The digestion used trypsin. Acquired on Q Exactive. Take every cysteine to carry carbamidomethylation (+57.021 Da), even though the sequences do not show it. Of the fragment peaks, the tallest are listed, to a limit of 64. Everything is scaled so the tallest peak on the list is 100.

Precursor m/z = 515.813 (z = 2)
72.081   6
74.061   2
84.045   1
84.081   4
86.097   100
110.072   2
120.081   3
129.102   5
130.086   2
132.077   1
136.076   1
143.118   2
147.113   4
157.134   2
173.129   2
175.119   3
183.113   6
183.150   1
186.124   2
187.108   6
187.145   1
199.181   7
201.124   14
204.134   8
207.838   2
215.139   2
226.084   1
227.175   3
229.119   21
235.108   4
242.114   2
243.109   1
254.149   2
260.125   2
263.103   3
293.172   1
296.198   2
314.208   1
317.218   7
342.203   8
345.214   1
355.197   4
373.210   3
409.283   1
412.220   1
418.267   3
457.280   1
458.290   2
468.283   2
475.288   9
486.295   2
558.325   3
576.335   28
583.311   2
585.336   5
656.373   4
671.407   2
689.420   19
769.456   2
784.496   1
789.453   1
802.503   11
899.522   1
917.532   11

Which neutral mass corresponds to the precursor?
Take the m/z, subtract 1.00728, multiply what remains by 2, and you get 1029.611 Da.

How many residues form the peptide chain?
Length: 10 residues.

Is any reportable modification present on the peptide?
No reportable modification.

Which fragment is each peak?
147.113 -> y1 | 204.134 -> y2 | 317.218 -> y3 | 418.267 -> y4 | 475.288 -> y5 | 576.335 -> y6 | 689.420 -> y7 | 345.214 -> y7++ | 802.503 -> y8 | 917.532 -> y9 | 229.119 -> b2 | 342.203 -> b3 | 129.102 -> y1-H2O | 130.086 -> y1-NH3 | 186.124 -> y2-H2O | 187.108 -> y2-NH3 | 457.280 -> y5-H2O | 558.325 -> y6-H2O | 671.407 -> y7-H2O | 784.496 -> y8-H2O | 899.522 -> y9-H2O | 201.124 -> a2 | 314.208 -> a3 | 187.145 -> int IT-CO | 199.181 -> int II-CO | 215.139 -> int IT | 227.175 -> int II | 242.114 -> int TGT-H2O | 260.125 -> int TGT | 373.210 -> int ITGT | 74.061 -> T immonium | 84.081 -> K-NH3 immonium | 86.097 -> L/I immonium

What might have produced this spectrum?
IDIITGTLGK
Est. probability: 0.99
Alternatives: none close

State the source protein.
2-amino-3-ketobutyrate coenzyme A ligase (kbl, A0AB73G4D3, Burkholderia ubonensis), residues 235 to 244.

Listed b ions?
b2 and b3.

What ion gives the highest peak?
m/z 86.097: L/I immonium, the immonium ion of leucine or isoleucine.

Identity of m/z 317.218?
The peak at m/z 317.218 belongs to y3, i.e. the last 3 residues (LGK), charge 1+.